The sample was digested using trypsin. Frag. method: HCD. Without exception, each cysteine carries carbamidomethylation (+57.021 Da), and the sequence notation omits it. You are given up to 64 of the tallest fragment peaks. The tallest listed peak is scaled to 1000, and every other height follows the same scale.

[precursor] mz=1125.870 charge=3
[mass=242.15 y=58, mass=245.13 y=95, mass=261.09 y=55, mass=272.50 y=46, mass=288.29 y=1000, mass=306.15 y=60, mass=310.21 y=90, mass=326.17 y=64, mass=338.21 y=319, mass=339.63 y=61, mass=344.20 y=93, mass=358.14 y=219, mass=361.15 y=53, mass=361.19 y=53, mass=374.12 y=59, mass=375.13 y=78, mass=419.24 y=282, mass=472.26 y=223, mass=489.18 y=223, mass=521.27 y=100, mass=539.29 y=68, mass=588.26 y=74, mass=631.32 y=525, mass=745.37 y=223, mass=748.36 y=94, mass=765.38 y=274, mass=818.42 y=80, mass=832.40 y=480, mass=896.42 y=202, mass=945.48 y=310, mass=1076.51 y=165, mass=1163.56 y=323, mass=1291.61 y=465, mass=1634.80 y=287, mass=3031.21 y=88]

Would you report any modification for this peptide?
Yes; cyclisation to pyroglutamate on the N-terminus.

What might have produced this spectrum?
[Gln->pyro-Glu]-QLLSNPEMMVQIMENPFVQSMLSNPDLMR
Estimated probability: 0.99

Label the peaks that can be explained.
{"y2": 306.15, "y3": 419.24, "y5": 631.32, "y6": 745.37, "y7": 832.40, "y8": 945.48, "y9": 1076.51, "y10": 1163.56, "y11": 1291.61, "y14": 1634.80, "b3": 338.21, "b5": 539.29, "b7": 765.38, "b8": 896.42, "b5-H2O": 521.27, "b7-NH3": 748.36, "a3": 310.21, "int QI": 242.15, "int PF": 245.13, "int EM": 261.09, "int PDL": 326.17, "int PFV": 344.20, "int PEM": 358.14, "int MEN": 375.13, "int MVQI": 472.26, "int PEMM": 489.18, "int PEMMV": 588.26}

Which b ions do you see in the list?
b3, b5, b7 and b8.

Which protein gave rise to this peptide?
Ubiquilin-1 (UBQLN1, Q9UMX0), residues 178 to 206.